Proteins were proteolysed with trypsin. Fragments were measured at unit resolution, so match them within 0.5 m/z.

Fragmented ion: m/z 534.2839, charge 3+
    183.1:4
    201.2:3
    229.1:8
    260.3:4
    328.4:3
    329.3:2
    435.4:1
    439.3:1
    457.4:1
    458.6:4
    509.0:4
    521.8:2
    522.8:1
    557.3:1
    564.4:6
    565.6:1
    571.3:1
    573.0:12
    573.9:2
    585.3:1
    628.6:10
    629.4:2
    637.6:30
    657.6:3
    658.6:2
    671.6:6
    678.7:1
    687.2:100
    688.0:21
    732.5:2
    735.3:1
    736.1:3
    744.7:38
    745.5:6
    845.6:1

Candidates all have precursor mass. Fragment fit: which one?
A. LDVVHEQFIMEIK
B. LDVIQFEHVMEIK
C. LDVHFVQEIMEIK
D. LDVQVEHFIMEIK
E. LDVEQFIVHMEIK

Option E. Match counts for b and y ions: 8 for A, 8 for B, 7 for C, 8 for D and 16 for E.

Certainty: 99%
Peak identities: 260.3 (y2 +IK), 657.6 (y5 +HME), 509.0 (y8++ +FIV), 573.0 (y9++ +Q), 637.6 (y10++ +E), 687.2 (y11++ +V), 458.6 (y11+++), 744.7 (y12++ +D), 229.1 (b2 +LD), 328.4 (b3 +V), 671.6 (b11++), 628.6 (y10-H2O++), 201.2 (a2)